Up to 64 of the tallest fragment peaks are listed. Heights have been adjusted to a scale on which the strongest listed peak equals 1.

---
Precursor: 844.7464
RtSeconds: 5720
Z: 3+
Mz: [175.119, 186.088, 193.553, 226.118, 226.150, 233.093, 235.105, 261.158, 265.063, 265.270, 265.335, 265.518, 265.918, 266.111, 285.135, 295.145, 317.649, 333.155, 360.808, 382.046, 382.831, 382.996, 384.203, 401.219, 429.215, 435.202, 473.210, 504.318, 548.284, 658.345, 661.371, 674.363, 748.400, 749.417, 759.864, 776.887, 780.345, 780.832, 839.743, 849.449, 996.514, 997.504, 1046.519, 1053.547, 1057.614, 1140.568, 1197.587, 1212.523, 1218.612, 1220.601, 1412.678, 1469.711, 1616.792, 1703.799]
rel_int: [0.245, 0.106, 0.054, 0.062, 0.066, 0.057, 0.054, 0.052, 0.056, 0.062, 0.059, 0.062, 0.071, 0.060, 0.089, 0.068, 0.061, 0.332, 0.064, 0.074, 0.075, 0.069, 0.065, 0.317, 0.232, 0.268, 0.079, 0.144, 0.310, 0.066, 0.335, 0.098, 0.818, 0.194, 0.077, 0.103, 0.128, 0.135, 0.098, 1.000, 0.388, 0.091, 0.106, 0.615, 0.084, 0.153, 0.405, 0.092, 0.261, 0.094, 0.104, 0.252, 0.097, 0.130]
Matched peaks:
* 849.449 = y7
* 748.400 = y6
* 1053.547 = y9
* 1197.587 = y11
* 996.514 = y8
* 661.371 = y5
* 333.155 = b3
* 548.284 = y4
* 435.202 = y3
* 1469.711 = y15
* 175.119 = y1
* 429.215 = b4-NH3
* 1140.568 = y10
* 1703.799 = y17
* 1046.519 = b9-NH3
* 186.088 = b2
* 1412.678 = y14
* 674.363 = b6-H2O
* 1616.792 = y16
* 285.135 = int FH
* 759.864 = b16-H2O^2+
* 384.203 = int VFH
* 235.105 = int SF
* 261.158 = int FL
Best hit: QGFLVFHSFGGGTGSGFTSLLMER
Confidence: 99%
Precursor error: -3.7 ppm; Bond coverage: 16 of 23

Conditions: This sample is of Homo sapiens origin. Affinity purification–mass spectrometry of EGFR was used to profile the phosphorylation, ubiquitination and interactome of wild-type and endocytosis-defective EGFR variants. Cells expressing each variant were left untreated or stimulated with EGF (at 37 °C or 4 °C) or the stress agent anisomycin, in triplicate, with parental cells as an immunoprecipitation background control. Experimental condition: material: cells; extract: EGFR immunoprecipitate; method: AP-MS, Q Exactive. Dissociation method: HCD.